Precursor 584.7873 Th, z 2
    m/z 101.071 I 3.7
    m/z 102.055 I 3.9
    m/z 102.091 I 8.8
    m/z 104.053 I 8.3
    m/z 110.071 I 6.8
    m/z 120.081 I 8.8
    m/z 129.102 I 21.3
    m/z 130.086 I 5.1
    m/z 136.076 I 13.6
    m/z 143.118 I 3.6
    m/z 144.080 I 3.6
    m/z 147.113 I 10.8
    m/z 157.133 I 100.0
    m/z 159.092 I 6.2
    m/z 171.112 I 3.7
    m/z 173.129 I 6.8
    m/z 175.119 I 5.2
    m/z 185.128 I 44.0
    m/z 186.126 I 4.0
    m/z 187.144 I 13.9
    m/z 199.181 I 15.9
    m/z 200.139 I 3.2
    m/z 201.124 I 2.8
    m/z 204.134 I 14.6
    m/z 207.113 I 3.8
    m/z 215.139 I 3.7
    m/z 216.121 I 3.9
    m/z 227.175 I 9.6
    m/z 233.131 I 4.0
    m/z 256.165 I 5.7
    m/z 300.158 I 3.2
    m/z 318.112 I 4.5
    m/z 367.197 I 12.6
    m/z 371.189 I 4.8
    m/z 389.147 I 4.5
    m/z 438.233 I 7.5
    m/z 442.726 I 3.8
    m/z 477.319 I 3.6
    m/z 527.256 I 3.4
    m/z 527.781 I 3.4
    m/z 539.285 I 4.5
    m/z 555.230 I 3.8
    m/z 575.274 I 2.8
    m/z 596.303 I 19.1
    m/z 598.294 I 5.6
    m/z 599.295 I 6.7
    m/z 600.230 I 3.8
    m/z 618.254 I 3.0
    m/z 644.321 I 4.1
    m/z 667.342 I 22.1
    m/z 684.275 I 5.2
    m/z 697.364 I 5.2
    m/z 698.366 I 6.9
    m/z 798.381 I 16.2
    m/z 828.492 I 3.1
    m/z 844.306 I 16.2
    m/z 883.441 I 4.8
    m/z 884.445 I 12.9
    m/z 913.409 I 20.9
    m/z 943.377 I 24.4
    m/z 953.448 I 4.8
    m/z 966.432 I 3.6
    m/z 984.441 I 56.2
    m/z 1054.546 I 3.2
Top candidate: AIADMAGTAYGK - 99%
Modified residues: none | Chemical formula: C50H81N13O17S | Bond coverage: 10 of 11 | Protein: Alanine--tRNA ligase (alaS, A0AAQ0LNU2) | Organism: Bacteroides intestinalis | Residues whose order the peaks leave open: A1-I2
Ions assigned: {"y1": 147.113, "y2": 204.134, "y3": 367.197, "y4": 438.233, "y5": 539.285, "y6": 596.303, "y7": 667.342, "y8": 798.381, "y9": 913.409, "y10": 984.441, "b2": 185.128, "b3": 256.165, "b4": 371.189, "y1-H2O": 129.102, "y1-NH3": 130.086, "y2-H2O": 186.126, "y10-H2O": 966.432, "a2": 157.133, "int(IAD)": 300.158, "int(ADM)": 318.112, "int(ADMA)": 389.147, "immonium M": 104.053, "immonium Y": 136.076}
Likely co-fragmented peptide: LGIWVAHGEGK, charge 2, m/z 583.82; its peaks: b2 171.112, y5 527.256, y6 598.294, y7 697.364, y8 883.441

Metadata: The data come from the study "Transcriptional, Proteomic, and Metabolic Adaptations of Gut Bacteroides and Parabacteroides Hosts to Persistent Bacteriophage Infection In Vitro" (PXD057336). Proteins were digested with trypsin. Measured on Orbitrap Exploris 480 (HCD).